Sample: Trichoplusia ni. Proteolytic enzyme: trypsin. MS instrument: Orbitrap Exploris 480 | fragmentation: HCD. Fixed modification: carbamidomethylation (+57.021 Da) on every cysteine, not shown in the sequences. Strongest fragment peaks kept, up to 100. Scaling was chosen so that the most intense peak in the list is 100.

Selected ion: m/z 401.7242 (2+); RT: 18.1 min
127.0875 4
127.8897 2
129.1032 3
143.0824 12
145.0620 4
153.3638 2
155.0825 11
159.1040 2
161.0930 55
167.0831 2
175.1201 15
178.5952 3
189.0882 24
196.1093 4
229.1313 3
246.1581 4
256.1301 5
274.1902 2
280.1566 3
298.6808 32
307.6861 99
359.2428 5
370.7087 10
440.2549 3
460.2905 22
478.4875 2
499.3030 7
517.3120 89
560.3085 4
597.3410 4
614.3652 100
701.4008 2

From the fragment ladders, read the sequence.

Precursor at m/z 401.7242 and 2+, hence neutral mass 801.434 Da.

y ladder, read from the C-terminal end, beginning with water plus a proton (19.018):
y1 175.1201: +156.1023 = R
y2 246.1581: +71.0380 = A
y3 359.2428: +113.0847 = L/I
y4 460.2905: +101.0477 = T
y5 517.3120: +57.0215 = G
y6 614.3652: +97.0532 = P
y7 701.4008: +87.0356 = S
Intact peptide (MH+) less the final y ion: 101.04 = T

Matched peptide: TSPGTLAR. Calculated mass: 801.434 Da. Note that the steps do not separate L from I.

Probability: 99%
Interpreted peaks:
| m/z | ion |
|---|---|
| 175.1201 | y1 |
| 246.1581 | y2 |
| 359.2428 | y3 |
| 460.2905 | y4 |
| 517.3120 | y5 |
| 614.3652 | y6 |
| 307.6861 | y6++ |
| 701.4008 | y7 |
| 189.0882 | b2 |
| 229.1313 | y2-NH3 |
| 499.3030 | y5-H2O |
| 597.3410 | y6-NH3 |
| 298.6808 | y6-H2O++ |
| 161.0930 | a2 |
| 127.0875 | internal PG-CO |
| 155.0825 | internal PG |
| 256.1301 | internal PGT |
| 440.2549 | internal PGTLA |